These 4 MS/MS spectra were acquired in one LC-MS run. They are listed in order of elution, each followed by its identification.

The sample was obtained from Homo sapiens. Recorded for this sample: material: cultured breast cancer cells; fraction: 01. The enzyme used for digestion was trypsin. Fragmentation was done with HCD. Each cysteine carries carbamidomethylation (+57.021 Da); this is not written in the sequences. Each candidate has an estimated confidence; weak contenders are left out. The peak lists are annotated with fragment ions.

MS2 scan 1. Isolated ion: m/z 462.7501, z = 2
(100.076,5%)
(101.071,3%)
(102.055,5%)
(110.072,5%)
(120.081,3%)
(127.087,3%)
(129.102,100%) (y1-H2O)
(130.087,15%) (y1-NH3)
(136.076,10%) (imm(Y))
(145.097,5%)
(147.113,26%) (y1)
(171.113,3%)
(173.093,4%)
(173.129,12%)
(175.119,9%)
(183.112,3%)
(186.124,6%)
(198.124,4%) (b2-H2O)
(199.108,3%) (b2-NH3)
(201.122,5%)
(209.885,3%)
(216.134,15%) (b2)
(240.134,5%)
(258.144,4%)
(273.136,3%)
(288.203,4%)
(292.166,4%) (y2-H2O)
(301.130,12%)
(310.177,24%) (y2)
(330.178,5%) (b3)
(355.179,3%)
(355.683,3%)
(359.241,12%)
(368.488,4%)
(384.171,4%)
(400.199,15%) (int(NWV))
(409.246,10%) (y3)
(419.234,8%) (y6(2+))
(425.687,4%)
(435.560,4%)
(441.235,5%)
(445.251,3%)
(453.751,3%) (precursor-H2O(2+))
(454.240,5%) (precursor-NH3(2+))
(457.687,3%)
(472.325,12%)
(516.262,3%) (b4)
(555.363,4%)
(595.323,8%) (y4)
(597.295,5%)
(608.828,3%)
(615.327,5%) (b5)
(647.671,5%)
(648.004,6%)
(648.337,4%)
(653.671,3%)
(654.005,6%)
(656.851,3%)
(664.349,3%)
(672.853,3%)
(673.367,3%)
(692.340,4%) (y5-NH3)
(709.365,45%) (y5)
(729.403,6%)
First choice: SKNWVYK (0.99)
Theoretical neutral mass: 923.4865 Da
Error: -0.9 ppm
Intensity explained: 59%
Source protein: Non-receptor tyrosine-protein kinase TNK1 (TNK1, Q13470)
Neutral mass: 923.486 Da

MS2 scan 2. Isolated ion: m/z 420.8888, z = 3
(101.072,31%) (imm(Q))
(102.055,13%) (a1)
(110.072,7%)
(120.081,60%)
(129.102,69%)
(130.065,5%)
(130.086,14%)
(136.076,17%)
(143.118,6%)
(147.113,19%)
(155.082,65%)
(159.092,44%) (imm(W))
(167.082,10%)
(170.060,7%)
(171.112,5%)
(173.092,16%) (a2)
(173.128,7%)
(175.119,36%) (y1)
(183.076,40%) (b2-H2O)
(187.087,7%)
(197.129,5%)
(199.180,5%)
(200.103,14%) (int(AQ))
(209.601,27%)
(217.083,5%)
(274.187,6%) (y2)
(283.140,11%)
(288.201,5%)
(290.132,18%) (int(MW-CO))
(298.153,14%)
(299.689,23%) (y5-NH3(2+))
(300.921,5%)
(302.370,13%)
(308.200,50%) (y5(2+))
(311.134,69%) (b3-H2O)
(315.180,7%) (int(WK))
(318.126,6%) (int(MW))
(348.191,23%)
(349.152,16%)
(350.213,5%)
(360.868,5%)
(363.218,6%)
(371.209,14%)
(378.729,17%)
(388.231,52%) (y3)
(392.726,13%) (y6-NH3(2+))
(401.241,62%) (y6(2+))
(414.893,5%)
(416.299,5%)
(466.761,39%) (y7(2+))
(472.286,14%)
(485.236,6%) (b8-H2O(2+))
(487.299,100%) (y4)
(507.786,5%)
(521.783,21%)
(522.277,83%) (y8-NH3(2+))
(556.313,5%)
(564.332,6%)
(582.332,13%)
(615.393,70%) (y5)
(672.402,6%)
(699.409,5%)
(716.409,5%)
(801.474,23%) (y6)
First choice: EAQMWKVNVR (0.99)
Theoretical neutral mass: 1259.6445 Da
Error: +0.1 ppm
Intensity explained: 59%
Source protein: Cyclin-I (CCNI, Q14094)
Neutral mass: 1259.645 Da

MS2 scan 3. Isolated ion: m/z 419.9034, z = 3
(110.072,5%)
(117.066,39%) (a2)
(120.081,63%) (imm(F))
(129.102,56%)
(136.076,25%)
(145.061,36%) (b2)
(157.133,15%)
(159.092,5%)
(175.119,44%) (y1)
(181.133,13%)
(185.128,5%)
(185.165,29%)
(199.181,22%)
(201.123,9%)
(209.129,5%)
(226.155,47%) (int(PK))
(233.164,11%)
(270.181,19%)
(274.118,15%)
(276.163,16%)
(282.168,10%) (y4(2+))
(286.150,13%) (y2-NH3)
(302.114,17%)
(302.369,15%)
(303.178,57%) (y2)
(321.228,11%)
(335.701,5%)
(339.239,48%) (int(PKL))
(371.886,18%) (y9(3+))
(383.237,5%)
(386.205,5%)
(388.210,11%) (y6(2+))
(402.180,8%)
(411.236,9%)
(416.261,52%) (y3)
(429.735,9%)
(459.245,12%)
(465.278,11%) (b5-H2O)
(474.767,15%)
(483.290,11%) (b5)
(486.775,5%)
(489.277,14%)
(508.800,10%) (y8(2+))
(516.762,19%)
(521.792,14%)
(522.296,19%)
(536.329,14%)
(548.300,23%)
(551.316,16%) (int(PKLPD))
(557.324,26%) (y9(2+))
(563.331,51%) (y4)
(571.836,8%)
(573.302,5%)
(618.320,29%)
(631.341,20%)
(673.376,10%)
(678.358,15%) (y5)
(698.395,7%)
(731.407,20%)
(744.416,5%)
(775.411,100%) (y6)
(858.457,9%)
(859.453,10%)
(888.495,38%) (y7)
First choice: GSPKLPDFLQR (0.99)
Theoretical neutral mass: 1256.6877 Da
Error: +0.5 ppm
Intensity explained: 55%
Source protein: Serine/threonine-protein kinase ULK1 (ULK1, O75385)
Neutral mass: 1256.688 Da

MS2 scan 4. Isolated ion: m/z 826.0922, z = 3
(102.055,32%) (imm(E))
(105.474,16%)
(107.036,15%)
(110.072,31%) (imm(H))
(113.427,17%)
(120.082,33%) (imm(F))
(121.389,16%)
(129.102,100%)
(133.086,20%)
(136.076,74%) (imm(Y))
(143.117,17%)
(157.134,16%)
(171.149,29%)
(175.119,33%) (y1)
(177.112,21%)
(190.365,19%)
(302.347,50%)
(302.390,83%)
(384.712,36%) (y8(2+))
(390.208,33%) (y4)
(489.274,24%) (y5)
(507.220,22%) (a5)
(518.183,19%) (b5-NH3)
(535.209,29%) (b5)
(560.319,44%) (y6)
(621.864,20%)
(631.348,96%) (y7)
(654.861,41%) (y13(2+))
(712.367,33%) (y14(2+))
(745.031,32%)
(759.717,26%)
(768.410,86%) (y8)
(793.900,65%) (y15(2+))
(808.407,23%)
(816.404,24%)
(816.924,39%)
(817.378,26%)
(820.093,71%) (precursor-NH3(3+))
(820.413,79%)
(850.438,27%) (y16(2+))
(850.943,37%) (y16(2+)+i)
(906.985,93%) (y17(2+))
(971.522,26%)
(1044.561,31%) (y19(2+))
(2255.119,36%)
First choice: SGENFKLLYDLADQLHAAVGASR at M+1 (0.90)
Theoretical neutral mass: 2474.2554 Da
Intensity explained: 57%
Source protein: Electron transfer flavoprotein subunit alpha, mitochondrial (ETFA, P13804)
Neutral mass: 2475.255 Da (M+1 peak)